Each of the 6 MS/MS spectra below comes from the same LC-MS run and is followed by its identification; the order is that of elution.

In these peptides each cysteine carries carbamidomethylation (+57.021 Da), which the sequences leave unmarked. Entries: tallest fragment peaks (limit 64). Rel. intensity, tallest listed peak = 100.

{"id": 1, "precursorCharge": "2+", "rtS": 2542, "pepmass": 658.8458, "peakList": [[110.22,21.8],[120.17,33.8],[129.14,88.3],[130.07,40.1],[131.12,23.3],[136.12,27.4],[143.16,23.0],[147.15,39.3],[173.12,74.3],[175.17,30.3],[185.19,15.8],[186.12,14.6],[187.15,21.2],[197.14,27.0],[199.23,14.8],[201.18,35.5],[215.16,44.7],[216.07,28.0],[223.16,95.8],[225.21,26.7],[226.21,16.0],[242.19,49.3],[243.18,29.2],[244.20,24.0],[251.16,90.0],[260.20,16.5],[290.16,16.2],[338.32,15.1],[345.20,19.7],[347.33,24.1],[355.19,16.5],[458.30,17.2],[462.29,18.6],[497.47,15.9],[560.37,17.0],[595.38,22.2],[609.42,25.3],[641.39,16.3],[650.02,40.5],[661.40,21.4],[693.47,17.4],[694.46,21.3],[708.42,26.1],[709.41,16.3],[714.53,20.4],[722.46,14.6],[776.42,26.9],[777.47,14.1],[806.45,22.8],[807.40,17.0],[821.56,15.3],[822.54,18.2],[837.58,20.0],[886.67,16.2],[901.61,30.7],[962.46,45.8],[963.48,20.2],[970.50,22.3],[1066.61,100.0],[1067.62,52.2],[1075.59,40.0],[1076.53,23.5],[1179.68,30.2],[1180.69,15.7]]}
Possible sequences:
1) HLSQEIFDSLK - firm
Annotated peaks: 120.17 = immonium F, 129.14 = y1-H2O, 147.15 = y1, 223.16 = a2, 242.19 = y2-H2O, 251.16 = b2, 260.20 = y2, 338.32 = b3, 347.33 = y3, 462.29 = y4, 595.38 = b5, 609.42 = y5, 650.02 = prec-H2O 2+, 708.42 = b6, 722.46 = y6, 970.50 = b8, 1066.61 = y9, 1067.62 = y9 13C, 1179.68 = y10, 1180.69 = y10 13C

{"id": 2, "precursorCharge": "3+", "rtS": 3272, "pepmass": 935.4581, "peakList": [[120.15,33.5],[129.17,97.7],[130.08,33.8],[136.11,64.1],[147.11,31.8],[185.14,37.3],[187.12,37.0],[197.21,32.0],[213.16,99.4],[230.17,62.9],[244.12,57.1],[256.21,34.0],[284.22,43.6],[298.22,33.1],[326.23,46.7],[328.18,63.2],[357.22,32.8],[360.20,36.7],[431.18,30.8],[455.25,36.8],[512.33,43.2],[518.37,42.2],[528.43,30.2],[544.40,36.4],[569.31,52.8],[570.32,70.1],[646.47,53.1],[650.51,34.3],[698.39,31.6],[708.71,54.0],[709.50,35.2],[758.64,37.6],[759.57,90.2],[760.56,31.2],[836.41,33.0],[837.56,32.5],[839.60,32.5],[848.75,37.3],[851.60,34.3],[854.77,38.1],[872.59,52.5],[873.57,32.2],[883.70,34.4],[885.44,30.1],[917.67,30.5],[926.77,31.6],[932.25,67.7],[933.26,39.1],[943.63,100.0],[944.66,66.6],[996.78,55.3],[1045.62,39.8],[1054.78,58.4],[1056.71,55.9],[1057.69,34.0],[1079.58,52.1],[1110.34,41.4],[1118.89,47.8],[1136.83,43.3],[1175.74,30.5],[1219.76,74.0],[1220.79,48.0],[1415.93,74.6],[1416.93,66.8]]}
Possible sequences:
1) GADPDLEDEGECTPVYIAILKENKK - firm
Annotated peaks: 129.17 = b2 or y1-H2O, 136.11 = immonium Y, 147.11 = y1, 244.12 = b3, 518.37 = y4, 569.31 = b6, 646.47 = y5, 698.39 = b7, 708.71 = y12 2+, 759.57 = y6, 760.56 = y6 13C, 854.77 = y22 3+, 872.59 = y7, 873.57 = y7 13C, 932.25 = y16 2+, 943.63 = y8, 944.66 = y8 13C, 996.78 = y17 2+, 1056.71 = y9, 1057.69 = y9 13C, 1118.89 = y19 2+, 1219.76 = y10, 1220.79 = y10 13C, 1415.93 = y12, 1416.93 = y12 13C

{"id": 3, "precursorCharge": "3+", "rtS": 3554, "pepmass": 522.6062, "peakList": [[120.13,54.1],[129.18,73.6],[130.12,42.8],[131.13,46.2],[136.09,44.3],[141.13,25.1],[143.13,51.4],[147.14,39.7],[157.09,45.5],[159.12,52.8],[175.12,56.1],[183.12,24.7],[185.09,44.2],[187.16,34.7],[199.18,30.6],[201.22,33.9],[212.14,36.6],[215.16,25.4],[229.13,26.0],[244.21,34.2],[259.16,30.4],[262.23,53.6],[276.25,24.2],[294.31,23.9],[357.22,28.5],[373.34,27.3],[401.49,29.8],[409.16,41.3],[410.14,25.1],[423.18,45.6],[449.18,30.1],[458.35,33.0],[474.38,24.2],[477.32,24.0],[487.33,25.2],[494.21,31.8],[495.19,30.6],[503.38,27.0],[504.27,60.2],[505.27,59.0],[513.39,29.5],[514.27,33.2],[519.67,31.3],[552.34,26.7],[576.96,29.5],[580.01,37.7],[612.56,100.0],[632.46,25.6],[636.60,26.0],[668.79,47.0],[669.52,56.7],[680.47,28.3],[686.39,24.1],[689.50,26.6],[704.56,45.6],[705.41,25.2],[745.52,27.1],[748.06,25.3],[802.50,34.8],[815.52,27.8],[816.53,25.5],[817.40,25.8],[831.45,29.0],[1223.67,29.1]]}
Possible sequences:
1) ASALADDLEKYLEK - firm
Annotated peaks: 129.18 = y1-H2O, 131.13 = a2, 136.09 = immonium Y, 141.13 = b2-H2O, 147.14 = y1, 159.12 = b2, 212.14 = b3-H2O, 276.25 = y2, 519.67 = y8 2+, 552.34 = y4, 576.96 = y9 2+, 612.56 = y10 2+, 668.79 = y11 2+, 680.47 = y5, 704.56 = y12 2+, 748.06 = y13 2+, 1223.67 = y10

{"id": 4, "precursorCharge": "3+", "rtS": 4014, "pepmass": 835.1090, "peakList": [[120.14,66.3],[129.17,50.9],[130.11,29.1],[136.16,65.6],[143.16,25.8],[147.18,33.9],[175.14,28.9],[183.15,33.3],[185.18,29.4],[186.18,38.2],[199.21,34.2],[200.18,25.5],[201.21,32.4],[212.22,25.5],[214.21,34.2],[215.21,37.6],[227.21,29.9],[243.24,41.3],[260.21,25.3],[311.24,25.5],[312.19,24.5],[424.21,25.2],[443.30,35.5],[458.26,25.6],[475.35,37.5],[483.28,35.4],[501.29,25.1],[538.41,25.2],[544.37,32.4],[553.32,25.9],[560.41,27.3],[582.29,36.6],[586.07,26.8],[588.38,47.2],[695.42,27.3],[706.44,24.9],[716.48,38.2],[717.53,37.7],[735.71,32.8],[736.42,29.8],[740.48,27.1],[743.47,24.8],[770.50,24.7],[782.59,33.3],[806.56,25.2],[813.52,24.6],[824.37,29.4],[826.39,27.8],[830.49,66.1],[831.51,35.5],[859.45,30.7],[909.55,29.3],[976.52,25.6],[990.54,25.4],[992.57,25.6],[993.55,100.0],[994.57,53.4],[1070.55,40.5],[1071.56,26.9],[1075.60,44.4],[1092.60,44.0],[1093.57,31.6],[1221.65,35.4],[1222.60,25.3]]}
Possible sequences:
1) IITM[Oxidation]LPSSPNVLEVYNGDNGILK - firm
Annotated peaks: 129.17 = y1-H2O, 136.16 = immonium Y, 147.18 = y1, 199.21 = a2, 227.21 = b2, 260.21 = y2, 475.35 = b4, 544.37 = y5, 560.41 = a5, 588.38 = b5, 706.44 = b13 2+, 716.48 = y7, 813.52 = y8-NH3, 830.49 = y8, 831.51 = y8 13C, 859.45 = b8, 976.52 = y9-NH3, 993.55 = y9, 994.57 = y9 13C, 1070.55 = b10, 1071.56 = b10 13C, 1092.60 = y10, 1093.57 = y10 13C, 1221.65 = y11, 1222.60 = y11 13C

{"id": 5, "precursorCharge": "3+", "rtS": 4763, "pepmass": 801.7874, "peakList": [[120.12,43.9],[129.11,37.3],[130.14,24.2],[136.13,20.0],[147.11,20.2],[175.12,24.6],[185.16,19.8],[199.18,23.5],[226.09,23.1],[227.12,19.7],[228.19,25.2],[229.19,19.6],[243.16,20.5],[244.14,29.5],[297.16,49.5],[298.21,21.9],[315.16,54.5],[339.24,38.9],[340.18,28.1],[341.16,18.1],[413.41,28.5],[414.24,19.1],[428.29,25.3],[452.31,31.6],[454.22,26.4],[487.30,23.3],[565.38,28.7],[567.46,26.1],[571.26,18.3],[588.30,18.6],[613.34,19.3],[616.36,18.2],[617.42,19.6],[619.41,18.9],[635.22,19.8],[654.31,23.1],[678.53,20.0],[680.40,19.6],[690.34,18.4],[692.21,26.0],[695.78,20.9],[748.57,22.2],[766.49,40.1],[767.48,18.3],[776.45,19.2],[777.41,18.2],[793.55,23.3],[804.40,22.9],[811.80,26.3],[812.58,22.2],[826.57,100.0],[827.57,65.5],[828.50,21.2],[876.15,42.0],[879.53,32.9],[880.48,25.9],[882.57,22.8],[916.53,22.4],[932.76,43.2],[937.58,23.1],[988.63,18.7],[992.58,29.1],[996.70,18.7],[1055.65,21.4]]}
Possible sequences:
1) EGQLPQLIILDQTQPLENIIK - firm
Annotated peaks: 129.11 = y1-H2O, 147.11 = y1, 297.16 = b3-H2O, 315.16 = b3, 428.29 = b4, 487.30 = y4, 616.36 = y5, 766.49 = b7, 767.48 = b7 13C, 826.57 = y7, 827.57 = y7 13C, 876.15 = y15 2+, 879.53 = b8, 937.58 = y8-NH3, 988.63 = y17 2+, 992.58 = b9, 1055.65 = y9

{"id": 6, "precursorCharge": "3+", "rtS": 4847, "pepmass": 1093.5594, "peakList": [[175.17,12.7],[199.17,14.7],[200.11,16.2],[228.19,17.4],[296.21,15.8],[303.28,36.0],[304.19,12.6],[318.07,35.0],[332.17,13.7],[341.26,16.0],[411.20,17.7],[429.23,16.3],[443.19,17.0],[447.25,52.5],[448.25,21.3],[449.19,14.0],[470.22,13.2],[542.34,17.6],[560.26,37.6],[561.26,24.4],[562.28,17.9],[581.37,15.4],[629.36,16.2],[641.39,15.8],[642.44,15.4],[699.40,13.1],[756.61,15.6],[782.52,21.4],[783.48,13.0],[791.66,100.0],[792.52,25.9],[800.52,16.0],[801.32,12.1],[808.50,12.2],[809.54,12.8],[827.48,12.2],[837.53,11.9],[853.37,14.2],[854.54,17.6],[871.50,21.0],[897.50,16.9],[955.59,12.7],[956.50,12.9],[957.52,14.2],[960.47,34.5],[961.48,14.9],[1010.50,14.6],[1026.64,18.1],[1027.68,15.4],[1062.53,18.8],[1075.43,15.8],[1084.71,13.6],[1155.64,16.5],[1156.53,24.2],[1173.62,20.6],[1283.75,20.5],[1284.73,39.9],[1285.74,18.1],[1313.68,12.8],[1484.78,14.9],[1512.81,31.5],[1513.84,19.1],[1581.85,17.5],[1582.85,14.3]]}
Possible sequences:
1) NLLENSLSPDTEVVVSPPTLYLDYVSTNAK - good
Annotated peaks: 200.11 = a2 or y2-H2O, 228.19 = b2, 332.17 = y3, 341.26 = b3, 470.22 = b4, 782.52 = y7, 783.48 = y7 13C, 791.66 = y14 2+, 854.54 = b8-NH3, 871.50 = b8, 897.50 = y8, 1010.50 = y9, 1155.64 = y10-H2O, 1173.62 = y10, 1313.68 = b12, 1484.78 = y13, 1581.85 = y14

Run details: Organism(s): Exaiptasia diaphana. Sample conditions: material: host tissue fraction (symbionts removed). Digestion was done with trypsin. Tandem mass spectra were obtained on Orbitrap Fusion Lumos by means of HCD fragmentation. MS2 resolution: low (0.5 m/z tolerance).